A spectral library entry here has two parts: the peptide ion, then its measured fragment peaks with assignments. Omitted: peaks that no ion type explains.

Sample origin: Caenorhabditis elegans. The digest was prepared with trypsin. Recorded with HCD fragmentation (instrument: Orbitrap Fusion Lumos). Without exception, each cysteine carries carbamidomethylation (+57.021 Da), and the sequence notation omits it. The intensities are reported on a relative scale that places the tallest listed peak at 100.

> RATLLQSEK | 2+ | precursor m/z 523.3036
129.103 44 y1-H2O
147.113 38 y1
276.157 21 y2
363.191 35 y3
376.730 24 b7-H2O 2+
442.282 32 b4
491.253 34 y4
514.302 43 precursor-H2O 2+
514.797 44 precursor-NH3 2+
555.367 100 b5
683.427 61 b6
770.462 52 b7
871.509 50 y8-H2O
899.513 79 b8
Confidence: 99%

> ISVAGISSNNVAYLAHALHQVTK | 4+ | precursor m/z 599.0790
136.076 8 immonium Y
143.118 13 internal-VA-CO
147.114 6 y1
159.113 8 internal-SV-CO
171.113 10 internal-VA
173.129 13 a2
187.109 6 internal-SV
201.124 21 b2
228.135 8 internal-QV
235.109 10 internal-AY
248.162 16 y2
258.146 14 internal-SVA
282.183 19 b3-H2O
315.167 8 internal-SVAG
347.231 6 y3
348.193 9 internal-AYL
371.231 6 b4
400.259 5 a5
403.161 12 internal-SSNN
410.243 20 b5-H2O
428.254 9 b5
467.270 11 y8 2+
475.290 8 y4
502.788 13 y9 2+
523.329 8 b6-H2O
541.338 6 b6
559.331 18 y10 2+
612.349 14 y5
640.864 32 y11 2+
676.382 100 y12 2+
725.437 11 y6
725.917 18 y13 2+
726.421 23 y13 2+ M+1
782.937 17 y14 2+
796.472 23 y7
831.440 7 y15-NH3 2+
839.958 8 y15 2+
840.459 11 y15 2+ M+1
874.959 7 y16-NH3 2+
875.463 9 y16-NH3 2+ M+1
883.476 15 y16 2+
918.481 18 y17-NH3 2+
926.993 35 y17 2+
933.532 24 y8
943.489 14 b10
1004.566 22 y9
1012.045 9 y19 2+
1117.649 12 y10
1280.722 12 y11
1351.752 12 y12
Confidence: 99%